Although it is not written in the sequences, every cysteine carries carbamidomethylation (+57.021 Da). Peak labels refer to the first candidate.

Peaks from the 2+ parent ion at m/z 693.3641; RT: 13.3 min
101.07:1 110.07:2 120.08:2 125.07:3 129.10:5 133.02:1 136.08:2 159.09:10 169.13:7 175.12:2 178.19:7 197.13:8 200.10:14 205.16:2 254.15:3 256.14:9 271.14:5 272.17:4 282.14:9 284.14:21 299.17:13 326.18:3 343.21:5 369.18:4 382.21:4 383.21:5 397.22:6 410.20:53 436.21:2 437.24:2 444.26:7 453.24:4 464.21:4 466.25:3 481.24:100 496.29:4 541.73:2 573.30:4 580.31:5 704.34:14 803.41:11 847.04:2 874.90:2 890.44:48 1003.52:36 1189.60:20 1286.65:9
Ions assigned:
mz,ion
159.09,W immonium
169.13,a_2
175.12,y_1
197.13,b_2
326.18,y_3-NH3
343.21,y_3
383.21,b_3
397.22,int PWL
444.26,y_4
496.29,b_4
573.30,y_5
704.34,y_6
803.41,y_7
890.44,y_8
1003.52,y_9
1189.60,y_10
1286.65,y_11
Peptide matches:
1) VPWLSVMETPAR, 99%
Modified residues: none; Molecular formula: C63H100N16O17S; Error: -2.6 ppm; Bond coverage: 10 of 11; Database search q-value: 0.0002; Precursor neutral mass: 1384.714 Da; Order not fixed by the main ion series: P10-A11

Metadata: The digestion used trypsin. Note that the instrument was Orbitrap Fusion Lumos.